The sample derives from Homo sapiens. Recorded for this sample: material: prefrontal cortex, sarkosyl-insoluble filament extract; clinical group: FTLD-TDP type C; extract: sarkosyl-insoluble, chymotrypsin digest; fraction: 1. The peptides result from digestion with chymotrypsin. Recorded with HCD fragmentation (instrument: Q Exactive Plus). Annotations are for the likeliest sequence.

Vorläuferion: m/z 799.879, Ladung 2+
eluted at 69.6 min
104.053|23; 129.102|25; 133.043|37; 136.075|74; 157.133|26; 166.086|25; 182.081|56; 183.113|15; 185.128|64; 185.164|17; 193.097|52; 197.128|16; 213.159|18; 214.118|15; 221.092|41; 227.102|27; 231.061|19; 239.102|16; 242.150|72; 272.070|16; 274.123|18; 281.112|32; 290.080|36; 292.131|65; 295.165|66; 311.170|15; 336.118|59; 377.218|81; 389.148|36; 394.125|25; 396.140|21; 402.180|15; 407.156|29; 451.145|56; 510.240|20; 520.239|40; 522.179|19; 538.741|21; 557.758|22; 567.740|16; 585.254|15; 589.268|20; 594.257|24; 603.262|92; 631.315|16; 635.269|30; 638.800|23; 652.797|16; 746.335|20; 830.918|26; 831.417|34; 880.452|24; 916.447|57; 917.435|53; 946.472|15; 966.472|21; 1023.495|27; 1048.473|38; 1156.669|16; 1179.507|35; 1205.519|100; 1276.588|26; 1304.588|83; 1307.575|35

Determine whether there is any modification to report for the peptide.
Yes, this peptide has deamidation on N7 and carbamidomethylation on C10.

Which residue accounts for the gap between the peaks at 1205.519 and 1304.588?
The distance between the peaks is 99.069, which fits the residue mass of valine (V), 99.068.

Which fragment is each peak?
- 182.081: y1
- 295.165: y2
- 631.315: b6
- 746.335: b7
- 402.180: b8++
- 916.447: b9
- 538.741: b10++
- 1205.519: b11
- 603.262: b11++
- 1304.588: b12
- 652.797: b12++
- 594.257: b11-H2O++
- 1276.588: a12
- 389.148: internal-C(cam)EV
- 133.043: immonium C(cam)
- 136.075: immonium Y

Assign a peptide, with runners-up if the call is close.
ASSTQRN(deam)GIC(cam)EVLY [very likely]

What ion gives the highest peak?
It is b11 at m/z 1205.519: the first 11 residues (ASSTQRNGICE), charge 1+.

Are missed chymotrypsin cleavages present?
Yes, 1; the enzyme did not cut after L13.

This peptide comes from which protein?
AP-3 complex subunit delta-1 (AP3D1, O14617), residues 470 to 483.

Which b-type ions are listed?
b6, b7, b8, b9, b10, b11 and b12.